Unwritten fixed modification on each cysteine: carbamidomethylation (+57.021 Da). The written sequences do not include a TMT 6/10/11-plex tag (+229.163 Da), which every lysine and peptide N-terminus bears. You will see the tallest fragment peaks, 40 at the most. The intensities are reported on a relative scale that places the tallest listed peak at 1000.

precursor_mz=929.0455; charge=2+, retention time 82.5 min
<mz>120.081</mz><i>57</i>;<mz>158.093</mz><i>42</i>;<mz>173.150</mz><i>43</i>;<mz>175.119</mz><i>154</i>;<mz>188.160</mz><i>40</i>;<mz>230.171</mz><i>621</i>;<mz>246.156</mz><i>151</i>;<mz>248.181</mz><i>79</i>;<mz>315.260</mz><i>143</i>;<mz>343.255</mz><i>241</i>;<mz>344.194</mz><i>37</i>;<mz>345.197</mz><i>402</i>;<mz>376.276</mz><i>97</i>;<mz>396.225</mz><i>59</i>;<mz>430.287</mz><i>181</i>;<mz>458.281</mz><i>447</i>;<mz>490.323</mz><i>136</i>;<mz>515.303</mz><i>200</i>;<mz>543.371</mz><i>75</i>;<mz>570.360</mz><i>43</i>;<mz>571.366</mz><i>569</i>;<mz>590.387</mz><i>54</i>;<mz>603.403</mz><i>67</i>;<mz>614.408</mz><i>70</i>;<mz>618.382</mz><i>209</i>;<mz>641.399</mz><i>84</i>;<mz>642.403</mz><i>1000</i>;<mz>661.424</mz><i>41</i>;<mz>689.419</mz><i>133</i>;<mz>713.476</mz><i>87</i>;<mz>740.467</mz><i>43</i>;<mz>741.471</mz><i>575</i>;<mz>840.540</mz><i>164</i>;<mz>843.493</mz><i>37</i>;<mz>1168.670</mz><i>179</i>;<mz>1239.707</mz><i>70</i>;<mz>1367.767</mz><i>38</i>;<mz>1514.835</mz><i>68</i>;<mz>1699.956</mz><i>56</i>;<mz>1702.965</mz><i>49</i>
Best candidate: LFQAPGLQATLLEAR (0.99)
Mods: only the fixed ones
Monoisotopic mass: 1856.0723 Da
Error: +2.2 ppm
Backbone bonds with an ion: 7 of 14
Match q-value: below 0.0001
Neutral mass: 1856.076 Da
Annotated peaks:
  120.081 imm. F
  158.093 y1-NH3
  175.119 y1
  230.171 intact tag
  246.156 y2
  315.260 a1
  343.255 b1
  396.225 internal-PGLQ
  490.323 b2
  590.387 a3
  618.382 b3
  661.424 a4
  689.419 b4
  843.493 b6
  1168.670 y11
  1239.707 y12
  1367.767 y13
  1514.835 y14

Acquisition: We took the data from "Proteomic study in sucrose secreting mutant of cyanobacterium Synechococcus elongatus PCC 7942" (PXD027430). The sample analysed here came from Synechococcus elongatus PCC 7942 = FACHB-805. Sample conditions: strain: PCC 7942. The enzyme used for digestion was trypsin. The spectra were recorded on Q Exactive HF.